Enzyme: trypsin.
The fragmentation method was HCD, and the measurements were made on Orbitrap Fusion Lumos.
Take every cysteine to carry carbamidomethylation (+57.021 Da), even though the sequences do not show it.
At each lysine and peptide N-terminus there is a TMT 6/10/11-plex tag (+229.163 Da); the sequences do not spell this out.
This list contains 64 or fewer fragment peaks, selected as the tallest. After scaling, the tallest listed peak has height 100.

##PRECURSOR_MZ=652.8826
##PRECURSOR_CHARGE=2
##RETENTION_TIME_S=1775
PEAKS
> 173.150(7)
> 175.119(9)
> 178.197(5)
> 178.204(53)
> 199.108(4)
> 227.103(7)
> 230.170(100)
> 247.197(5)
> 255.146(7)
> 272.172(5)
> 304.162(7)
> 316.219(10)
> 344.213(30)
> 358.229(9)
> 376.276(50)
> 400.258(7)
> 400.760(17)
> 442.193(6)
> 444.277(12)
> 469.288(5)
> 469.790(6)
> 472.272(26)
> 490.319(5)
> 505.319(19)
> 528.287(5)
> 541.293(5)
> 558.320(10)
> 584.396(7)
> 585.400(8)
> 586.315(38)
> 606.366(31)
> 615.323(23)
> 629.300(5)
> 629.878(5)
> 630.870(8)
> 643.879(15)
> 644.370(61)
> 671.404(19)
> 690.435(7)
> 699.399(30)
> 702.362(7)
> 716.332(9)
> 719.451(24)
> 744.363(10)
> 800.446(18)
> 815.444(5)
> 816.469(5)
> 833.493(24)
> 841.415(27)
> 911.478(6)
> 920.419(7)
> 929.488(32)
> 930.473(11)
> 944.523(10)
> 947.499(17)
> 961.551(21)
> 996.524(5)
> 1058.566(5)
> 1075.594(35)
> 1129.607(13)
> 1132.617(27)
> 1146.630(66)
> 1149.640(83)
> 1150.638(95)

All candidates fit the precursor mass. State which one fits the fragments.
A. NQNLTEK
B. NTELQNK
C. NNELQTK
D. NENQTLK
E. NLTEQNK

A
Counting the matched b and y ions gives 12 for A, 6 for B, 4 for C, 4 for D and 6 for E.

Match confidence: 0.99
Annotation:
| m/z | ion |
|---|---|
| 230.170 | cleaved tag |
| 316.219 | a1 |
| 344.213 | b1 |
| 376.276 | y1 |
| 444.277 | a2 |
| 472.272 | b2 |
| 505.319 | y2 |
| 558.320 | a3 |
| 586.315 | b3 |
| 606.366 | y3 |
| 643.879 | precursor-H2O 2+ |
| 644.370 | precursor-NH3 2+ |
| 671.404 | a4 |
| 699.399 | b4 |
| 719.451 | y4 |
| 800.446 | b5 |
| 816.469 | y5-NH3 |
| 833.493 | y5 |
| 911.478 | b6-H2O |
| 929.488 | b6 |
| 944.523 | y6-NH3 |
| 961.551 | y6 |